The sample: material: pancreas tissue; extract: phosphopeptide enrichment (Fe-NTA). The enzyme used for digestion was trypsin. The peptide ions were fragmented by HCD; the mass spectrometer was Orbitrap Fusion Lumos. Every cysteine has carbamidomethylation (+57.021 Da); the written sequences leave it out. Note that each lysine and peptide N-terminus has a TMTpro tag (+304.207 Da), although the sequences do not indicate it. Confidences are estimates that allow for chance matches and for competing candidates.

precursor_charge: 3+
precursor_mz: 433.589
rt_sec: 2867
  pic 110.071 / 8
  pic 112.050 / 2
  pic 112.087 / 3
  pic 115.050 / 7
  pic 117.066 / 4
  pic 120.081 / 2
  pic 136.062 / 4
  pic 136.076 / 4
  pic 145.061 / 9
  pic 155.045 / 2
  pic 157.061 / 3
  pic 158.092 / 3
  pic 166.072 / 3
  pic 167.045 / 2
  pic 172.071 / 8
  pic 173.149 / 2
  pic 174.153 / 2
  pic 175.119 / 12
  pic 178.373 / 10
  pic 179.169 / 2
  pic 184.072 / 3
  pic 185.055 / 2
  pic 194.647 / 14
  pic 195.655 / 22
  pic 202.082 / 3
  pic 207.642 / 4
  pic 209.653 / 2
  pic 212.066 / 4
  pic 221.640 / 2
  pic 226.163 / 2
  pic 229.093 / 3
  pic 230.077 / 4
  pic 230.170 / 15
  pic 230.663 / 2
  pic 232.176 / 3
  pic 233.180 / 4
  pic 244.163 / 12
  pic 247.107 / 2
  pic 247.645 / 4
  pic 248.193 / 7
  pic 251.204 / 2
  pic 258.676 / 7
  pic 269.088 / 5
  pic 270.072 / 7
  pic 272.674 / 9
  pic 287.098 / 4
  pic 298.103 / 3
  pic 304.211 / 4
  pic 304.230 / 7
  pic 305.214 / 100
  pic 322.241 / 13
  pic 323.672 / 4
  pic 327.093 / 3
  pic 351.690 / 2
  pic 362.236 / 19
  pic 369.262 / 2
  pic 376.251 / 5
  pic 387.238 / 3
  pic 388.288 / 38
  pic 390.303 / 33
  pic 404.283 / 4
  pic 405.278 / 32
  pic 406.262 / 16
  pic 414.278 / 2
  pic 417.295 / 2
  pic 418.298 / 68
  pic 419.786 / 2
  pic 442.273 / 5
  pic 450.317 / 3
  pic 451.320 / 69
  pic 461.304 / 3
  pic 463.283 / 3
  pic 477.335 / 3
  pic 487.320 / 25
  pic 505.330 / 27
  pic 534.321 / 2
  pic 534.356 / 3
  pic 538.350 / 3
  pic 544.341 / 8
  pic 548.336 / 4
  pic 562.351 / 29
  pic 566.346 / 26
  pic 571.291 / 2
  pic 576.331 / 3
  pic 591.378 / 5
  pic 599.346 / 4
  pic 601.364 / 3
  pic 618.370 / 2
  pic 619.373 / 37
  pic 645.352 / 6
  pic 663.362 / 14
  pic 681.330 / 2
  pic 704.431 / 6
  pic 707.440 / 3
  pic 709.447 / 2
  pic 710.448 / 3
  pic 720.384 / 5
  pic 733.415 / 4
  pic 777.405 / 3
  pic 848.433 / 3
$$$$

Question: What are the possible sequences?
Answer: ISGGNDK
Probability: 0.98

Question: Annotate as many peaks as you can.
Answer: 184.072 (SGG-18 internal); 202.082 (SGG internal); 226.163 (y1^2); 229.093 (GGN internal); 287.098 (GND internal); 305.214 (tag ion); 390.303 (a1); 418.298 (b1); 451.320 (y1); 477.335 (a2); 487.320 (b2-18); 505.330 (b2); 534.356 (a3); 544.341 (b3-18); 548.336 (y2-18); 562.351 (b3); 566.346 (y2); 591.378 (a4); 601.364 (b4-18); 619.373 (b4); 663.362 (y3-17); 720.384 (y4-17); 733.415 (b5); 777.405 (y5-17)

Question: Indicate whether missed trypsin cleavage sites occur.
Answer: No site was missed.